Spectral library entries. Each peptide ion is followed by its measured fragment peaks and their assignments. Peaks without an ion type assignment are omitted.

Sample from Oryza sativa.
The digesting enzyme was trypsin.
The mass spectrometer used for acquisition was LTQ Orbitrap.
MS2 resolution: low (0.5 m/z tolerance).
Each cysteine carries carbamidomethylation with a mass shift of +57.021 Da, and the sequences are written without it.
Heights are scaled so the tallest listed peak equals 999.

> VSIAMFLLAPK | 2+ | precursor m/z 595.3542
244.18 402 y2
315.15 999 y3
428.20 124 y4
688.29 276 y6
819.22 264 y7
875.24 625 b8
890.45 288 y8
946.43 358 b9
1003.34 110 y9
Match confidence: 0.99

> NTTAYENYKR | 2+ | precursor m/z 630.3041
199.08 45 b2-NH3
216.08 102 b2
299.09 113 b3-H2O
303.34 57 y2
370.17 156 b4-H2O
437.05 92 y6 2+
466.35 62 y3
472.50 111 y7 2+
522.98 827 y8 2+
551.42 35 b5
573.55 278 y9 2+
580.38 255 y4
581.48 89 y4 iso1
621.64 999 precursor-H2O 2+
662.37 37 b6-H2O
680.39 23 b6
691.44 26 y5-H2O
692.45 34 y5-NH3
709.45 406 y5
710.55 98 y5 iso1
872.45 747 y6
873.46 265 y6 iso1
939.47 23 b8-H2O
940.34 51 b8-NH3
941.33 15 b8-NH3 iso1
943.53 517 y7
944.62 222 y7 iso1
957.46 31 b8
1027.58 30 y8-NH3
1044.62 411 y8
1045.60 190 y8 iso1
Match confidence: 0.99

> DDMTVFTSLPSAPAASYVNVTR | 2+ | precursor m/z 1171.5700
544.20 23 b5-H2O
751.57 25 y6
792.17 23 b7-H2O
838.52 45 y7
879.28 33 b8-H2O
880.46 12 b8-H2O iso1
890.97 40 y17 2+
992.32 268 b9-H2O
993.38 105 b9-H2O iso1
1010.33 135 b9
1011.37 33 b9 iso1
1077.55 260 y10
1078.58 116 y10 iso1
1148.70 30 y11
1247.35 121 b12-H2O
1248.22 34 b12-H2O iso1
1265.49 62 b12
1266.55 28 b12 iso1
1332.69 999 y13
1333.67 396 y13 iso1
1532.79 80 y15
1533.74 21 y15 iso1
1633.72 45 y16
1634.89 23 y16 iso1
1780.75 36 y17
1781.82 28 y17 iso1
Match confidence: 0.99

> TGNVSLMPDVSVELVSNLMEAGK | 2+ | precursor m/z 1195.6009
535.36 23 y5
554.41 26 b6-H2O
685.29 141 b7-H2O
703.33 114 b7
762.38 27 y7
849.49 148 y8
850.63 27 y8 iso1
915.34 38 b9
948.55 76 y9
949.56 25 y9 iso1
996.36 30 b10-H2O
997.48 48 b10-NH3
1014.29 85 b10
1015.44 24 b10 iso1
1059.58 44 y20 2+
1061.55 82 y10
1062.38 17 y10 iso1
1116.50 21 y21 2+
1173.53 35 y11-NH3
1174.70 24 y11-NH3 iso1
1289.49 46 y12
1290.55 42 y12 iso1
1329.56 53 b13
1376.64 170 y13
1377.59 96 y13 iso1
1475.70 42 y14
1476.76 18 y14 iso1
1523.68 23 b15-H2O
1524.54 23 b15-H2O iso1
1541.62 61 b15
1542.67 31 b15 iso1
1628.63 26 b16
1670.64 27 y16-NH3
1671.66 21 y16-NH3 iso1
1687.70 999 y16
1688.74 651 y16 iso1
1818.78 262 y17
1819.90 177 y17 iso1
1932.06 41 y18
1933.08 18 y18 iso1
Match confidence: 0.99